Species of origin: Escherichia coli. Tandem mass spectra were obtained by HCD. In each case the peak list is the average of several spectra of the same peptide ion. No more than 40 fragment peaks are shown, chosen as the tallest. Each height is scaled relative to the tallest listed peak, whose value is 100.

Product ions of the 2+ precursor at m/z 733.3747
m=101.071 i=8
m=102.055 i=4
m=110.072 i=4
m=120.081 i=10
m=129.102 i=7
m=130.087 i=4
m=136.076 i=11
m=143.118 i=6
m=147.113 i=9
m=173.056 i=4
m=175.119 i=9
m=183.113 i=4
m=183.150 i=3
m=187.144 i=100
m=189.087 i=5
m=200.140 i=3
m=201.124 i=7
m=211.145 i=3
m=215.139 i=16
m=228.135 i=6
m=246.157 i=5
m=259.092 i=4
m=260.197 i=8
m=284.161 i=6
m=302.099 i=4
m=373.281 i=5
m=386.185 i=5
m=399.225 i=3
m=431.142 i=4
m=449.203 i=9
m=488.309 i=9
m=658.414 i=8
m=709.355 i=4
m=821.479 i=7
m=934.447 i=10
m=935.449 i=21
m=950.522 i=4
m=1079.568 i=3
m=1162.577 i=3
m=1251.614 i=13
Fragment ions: 187.144 a2 | 215.139 b2 | 1251.614 y11 | 136.076 imm(Y) | 147.113 y1 | 488.309 y4 | 449.203 internal-YGID | 658.414 y6 | 260.197 y2 | 821.479 y7 | 129.102 y1-H2O | 373.281 y3 | 130.087 y1-NH3 | 173.056 internal-GD | 431.142 internal-GDEE | 302.099 internal-GDE | 259.092 internal-EE | 102.055 imm(E) | 950.522 y8 | 399.225 internal-GIDI | 1079.568 y9
Potential peptides:
1) TLGDEEYGIDILK, high, 99%
Mods: none
Molecular formula: C65H104N14O24
Monoisotopic mass: 1464.7348 Da
Bonds covered: 9 of 12
Source protein: Chemotaxis protein CheW (cheW, P0A964)
Position in protein: 23-35
Species: Escherichia coli
Residues the ladder does not order: T1-L2, G3-D4, G8-I9